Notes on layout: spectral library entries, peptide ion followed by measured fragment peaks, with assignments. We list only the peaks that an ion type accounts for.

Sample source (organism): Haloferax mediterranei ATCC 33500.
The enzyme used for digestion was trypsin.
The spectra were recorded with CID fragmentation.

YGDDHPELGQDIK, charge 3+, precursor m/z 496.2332
70.064 [12] [imm(P)]
86.095 [15] [imm(L/I)]
110.070 [12] [imm(H)]
130.087 [7] [y1-NH3]
136.075 [100] [imm(Y)]
147.112 [4] [y1]
193.095 [7] [a2]
221.088 [6] [b2]
242.183 [4] [y2-H2O]
253.091 [6] [int DH]
260.196 [24] [y2]
368.118 [6] [int DDH]
375.224 [3] [y3]
425.138 [5] [int GDDH]
450.248 [6] [y8++]
560.298 [7] [y5]
576.285 [4] [y10++]
588.212 [6] [b5]
614.240 [5] [b11++]
633.792 [6] [y11++]
640.292 [19] [int PELGQD]
653.296 [5] [y12-H2O++]
662.312 [38] [y12++]
899.482 [8] [y8]
Estimated probability: 99%